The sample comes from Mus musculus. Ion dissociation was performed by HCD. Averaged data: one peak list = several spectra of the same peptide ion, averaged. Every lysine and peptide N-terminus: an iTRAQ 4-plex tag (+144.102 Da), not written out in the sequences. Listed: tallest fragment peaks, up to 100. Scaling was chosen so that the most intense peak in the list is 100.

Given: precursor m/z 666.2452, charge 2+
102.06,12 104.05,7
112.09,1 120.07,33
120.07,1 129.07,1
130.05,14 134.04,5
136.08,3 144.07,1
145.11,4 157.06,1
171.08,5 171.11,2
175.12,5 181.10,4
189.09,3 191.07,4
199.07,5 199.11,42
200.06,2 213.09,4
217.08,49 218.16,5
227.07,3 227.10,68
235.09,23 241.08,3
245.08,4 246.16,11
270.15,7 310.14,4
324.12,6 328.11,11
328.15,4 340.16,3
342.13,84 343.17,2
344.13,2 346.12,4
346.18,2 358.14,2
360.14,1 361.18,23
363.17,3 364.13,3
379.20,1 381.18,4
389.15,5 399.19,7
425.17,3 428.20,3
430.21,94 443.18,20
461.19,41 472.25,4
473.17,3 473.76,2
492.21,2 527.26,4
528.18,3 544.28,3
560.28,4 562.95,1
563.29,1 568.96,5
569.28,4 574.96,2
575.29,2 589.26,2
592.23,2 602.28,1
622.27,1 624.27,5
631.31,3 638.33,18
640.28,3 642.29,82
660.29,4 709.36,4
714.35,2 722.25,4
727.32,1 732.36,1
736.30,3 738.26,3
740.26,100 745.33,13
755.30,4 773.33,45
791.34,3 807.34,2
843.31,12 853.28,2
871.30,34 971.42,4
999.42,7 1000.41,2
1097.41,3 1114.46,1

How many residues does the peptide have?
The peptide has 10 residues.

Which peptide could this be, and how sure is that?
#1 TDS(ph)PDMPEDT | 99%

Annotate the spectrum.
b(5) = 740.26 | b(3)-H3PO4 = 430.21 | internal PED = 342.13 | b(5)-H3PO4 = 642.29 | internal PE = 227.10 | y(2)-H2O = 217.08 | b(6)-H3PO4 = 773.33 | internal PE-CO = 199.11 | y(4) = 461.19 | b(6) = 871.30 | y(1) = 120.07 | y(2) = 235.09 | b(2) = 361.18 | y(4)-H2O = 443.18 | a(6) = 843.31 | y(1)-H2O = 102.06 | b(1) = 246.16 | immonium M = 104.05 | b(8)-H3PO4 = 999.42 | internal PED-H2O = 324.12 | a(1) = 218.16 | b(4)-H3PO4 = 527.26 | whole tag = 145.11 | b(5)-H2O = 722.25 | internal ED = 245.08 | internal PD = 213.09 | y(3)-H2O = 346.12 | internal ED-H2O = 227.07 | y(3) = 364.13 | b(3) = 528.18 | internal DMPE = 473.17 | internal MPE = 358.14 | b(8)-H3PO4 13C = 1000.41 | y(5) = 592.23 | b(2)-H2O = 343.17 | internal PDM = 344.13